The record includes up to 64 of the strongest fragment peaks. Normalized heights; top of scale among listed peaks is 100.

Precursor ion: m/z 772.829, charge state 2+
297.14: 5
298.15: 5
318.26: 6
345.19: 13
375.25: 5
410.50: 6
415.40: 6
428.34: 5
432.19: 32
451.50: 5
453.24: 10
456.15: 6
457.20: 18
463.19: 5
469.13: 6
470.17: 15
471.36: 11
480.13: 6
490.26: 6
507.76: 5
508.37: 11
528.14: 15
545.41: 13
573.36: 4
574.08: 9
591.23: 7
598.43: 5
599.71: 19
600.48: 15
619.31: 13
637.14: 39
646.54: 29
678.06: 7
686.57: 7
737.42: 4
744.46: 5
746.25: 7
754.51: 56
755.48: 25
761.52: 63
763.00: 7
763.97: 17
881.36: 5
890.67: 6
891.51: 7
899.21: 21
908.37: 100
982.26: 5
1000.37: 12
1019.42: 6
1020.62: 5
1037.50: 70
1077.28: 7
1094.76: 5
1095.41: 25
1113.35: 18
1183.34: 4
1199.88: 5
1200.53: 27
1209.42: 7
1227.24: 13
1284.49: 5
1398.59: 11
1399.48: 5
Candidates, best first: {"DGGDYEFDTINGNK": 0.99}
PTMs: none
Elemental formula: C65H93N17O27
Cleavages seen: 10 of 13
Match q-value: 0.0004
Neutral mass: 1543.643 Da
Stretches of unproven order: D1-D4
Peak assignments:
297.14: 5 (?)
298.15: 5 (?)
318.26: 6 (y3)
345.19: 13 (b4)
375.25: 5 (?)
410.50: 6 (?)
415.40: 6 (?)
428.34: 5 (?)
432.19: 32 (y4)
451.50: 5 (?)
453.24: 10 (?)
456.15: 6 (?)
457.20: 18 (?)
463.19: 5 (?)
469.13: 6 (?)
470.17: 15 (?)
471.36: 11 (?)
480.13: 6 (a5)
490.26: 6 (b5-H2O)
507.76: 5 (?)
508.37: 11 (b5)
528.14: 15 (y5-NH3)
545.41: 13 (y5)
573.36: 4 (?)
574.08: 9 (?)
591.23: 7 (?)
598.43: 5 (?)
599.71: 19 (?)
600.48: 15 (?)
619.31: 13 (b6-H2O)
637.14: 39 (b6)
646.54: 29 (y6)
678.06: 7 (?)
686.57: 7 (?)
737.42: 4 (?)
744.46: 5 (y7-NH3)
746.25: 7 (?)
754.51: 56 (?)
755.48: 25 (?)
761.52: 63 (y7)
763.00: 7 (?)
763.97: 17 (prec-H2O 2+)
881.36: 5 (b8-H2O)
890.67: 6 (?)
891.51: 7 (y8-NH3)
899.21: 21 (b8)
908.37: 100 (y8)
982.26: 5 (b9-H2O)
1000.37: 12 (b9)
1019.42: 6 (y9-H2O)
1020.62: 5 (?)
1037.50: 70 (y9)
1077.28: 7 (?)
1094.76: 5 (?)
1095.41: 25 (b10-H2O)
1113.35: 18 (b10)
1183.34: 4 (?)
1199.88: 5 (?)
1200.53: 27 (y10)
1209.42: 7 (b11-H2O)
1227.24: 13 (b11)
1284.49: 5 (b12)
1398.59: 11 (b13)
1399.48: 5 (b13 isotope)

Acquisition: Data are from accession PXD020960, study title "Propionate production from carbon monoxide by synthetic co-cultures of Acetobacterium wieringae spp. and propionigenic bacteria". Organisms in this study: Acetobacterium wieringae and Anaerotignum neopropionicum DSM 3847. Conditions of this sample: strain: Acetobacterium wieringae strain JM + Anaerotignum neopropionicum DSM 3847; material: cell pellet; treatment: carbon monoxide with 20 mM acetate; medium: basal medium with 1 mM formate, 0.1 g/L yeast extract, 20 mM acetate, CO/N2/CO2 (50:30:20) headspace; time: day 15; extract: SDS lysate, in-gel trypsin digest; fraction: gel slice 1. The digesting enzyme was trypsin. Note that the data were acquired on LTQ Orbitrap with CID fragmentation. MS2 resolution: low (0.5 m/z tolerance).